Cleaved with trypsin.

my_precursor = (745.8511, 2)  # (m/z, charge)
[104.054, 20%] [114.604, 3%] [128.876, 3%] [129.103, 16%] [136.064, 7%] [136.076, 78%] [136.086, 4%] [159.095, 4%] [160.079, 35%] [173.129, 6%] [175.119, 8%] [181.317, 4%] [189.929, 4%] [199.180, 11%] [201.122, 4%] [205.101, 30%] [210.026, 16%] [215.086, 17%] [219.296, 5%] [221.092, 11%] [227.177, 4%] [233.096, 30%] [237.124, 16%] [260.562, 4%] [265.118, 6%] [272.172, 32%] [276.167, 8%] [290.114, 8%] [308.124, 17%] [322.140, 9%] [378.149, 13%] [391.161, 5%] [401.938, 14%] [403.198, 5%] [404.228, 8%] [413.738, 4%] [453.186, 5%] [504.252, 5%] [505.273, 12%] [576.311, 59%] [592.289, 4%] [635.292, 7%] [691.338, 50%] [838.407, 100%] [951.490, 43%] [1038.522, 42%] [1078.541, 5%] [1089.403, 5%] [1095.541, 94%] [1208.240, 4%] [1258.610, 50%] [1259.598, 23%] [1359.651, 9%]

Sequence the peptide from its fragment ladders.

Taking the precursor at m/z 745.8511 with its charge of 2+, we get a neutral mass of 1489.688 Da.

In the y series, reading runs from the C-terminus and begins at water plus a proton (19.018):
y1 175.119: +156.101 = R
y2 276.167: +101.048 = T
y3 404.228: +128.061 = Q
y4 505.273: +101.045 = T
y5 576.311: +71.038 = A
y6 691.338: +115.027 = D
y7 838.407: +147.069 = F
y8 951.490: +113.083 = L/I
y9 1038.522: +87.032 = S
y10 1095.541: +57.019 = G
y11 1258.610: +163.069 = Y
y12 1359.651: +101.041 = T
Step from the last y ion to MH+: 131.04 = M

b ladder as read from the N-terminus, with a proton (1.007) as the base:
b2 233.096: +232.089 = perhaps M + T (order unknown)
b4 453.186: +220.090 = perhaps G + Y (order unknown)

Peptide matched to the spectrum: MTYGSLFDATQTR, computed mass 1489.687 Da. Telling L from I takes more than these masses.

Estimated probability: 0.99
Fragment matches:
- 175.119: y1
- 276.167: y2
- 404.228: y3
- 505.273: y4
- 576.311: y5
- 691.338: y6
- 838.407: y7
- 951.490: y8
- 1038.522: y9
- 1095.541: y10
- 1258.610: y11
- 1359.651: y12
- 233.096: b2
- 453.186: b4
- 215.086: b2-H2O
- 378.149: b3-H2O
- 635.292: b6-H2O
- 205.101: a2
- 173.129: internal SL-CO
- 201.122: internal SL
- 221.092: internal YG
- 237.124: internal TY-CO
- 265.118: internal TY
- 290.114: internal YGS-H2O
- 308.124: internal YGS
- 322.140: internal TYG
- 104.054: immonium M
- 136.076: immonium Y